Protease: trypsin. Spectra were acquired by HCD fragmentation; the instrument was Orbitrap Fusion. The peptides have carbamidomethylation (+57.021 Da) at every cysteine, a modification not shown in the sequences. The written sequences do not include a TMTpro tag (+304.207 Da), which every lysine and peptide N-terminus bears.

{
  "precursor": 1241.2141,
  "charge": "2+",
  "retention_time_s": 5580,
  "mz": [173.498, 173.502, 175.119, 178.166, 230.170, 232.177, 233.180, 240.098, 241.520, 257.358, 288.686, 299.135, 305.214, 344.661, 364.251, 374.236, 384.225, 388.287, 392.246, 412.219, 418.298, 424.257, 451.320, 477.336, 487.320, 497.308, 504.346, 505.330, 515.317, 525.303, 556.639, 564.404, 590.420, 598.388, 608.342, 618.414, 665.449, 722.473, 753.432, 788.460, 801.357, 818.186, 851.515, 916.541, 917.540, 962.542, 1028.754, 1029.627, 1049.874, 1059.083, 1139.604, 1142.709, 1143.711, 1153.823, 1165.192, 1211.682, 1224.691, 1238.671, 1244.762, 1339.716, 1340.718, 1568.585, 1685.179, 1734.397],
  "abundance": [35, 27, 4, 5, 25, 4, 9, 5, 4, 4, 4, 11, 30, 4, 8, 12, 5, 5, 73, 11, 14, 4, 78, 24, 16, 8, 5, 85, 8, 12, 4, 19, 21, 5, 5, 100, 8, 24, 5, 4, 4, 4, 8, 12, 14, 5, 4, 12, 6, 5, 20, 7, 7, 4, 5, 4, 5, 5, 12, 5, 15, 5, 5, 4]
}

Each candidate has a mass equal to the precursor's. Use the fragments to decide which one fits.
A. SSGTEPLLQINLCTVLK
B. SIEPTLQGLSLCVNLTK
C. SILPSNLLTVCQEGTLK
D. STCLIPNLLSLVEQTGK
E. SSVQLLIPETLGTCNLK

Answer: C

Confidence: 0.99
Fragment matches: {"618.41": "b3", "505.33": "b2", "451.32": "y1", "392.25": "b1", "305.21": "whole tag", "722.47": "y4", "477.34": "a2", "590.42": "a3", "1139.60": "y7", "564.40": "y2", "487.32": "b2-H2O", "917.54": "b6 isotope", "525.30": "int PSNLL", "1029.63": "b7", "916.54": "b6", "299.14": "int PSN", "412.22": "int LPSN", "665.45": "y3", "851.52": "y5", "364.25": "a1", "1143.71": "b8 isotope", "1142.71": "b8", "1339.72": "y9", "1238.67": "y8", "962.54": "y6-NH3"}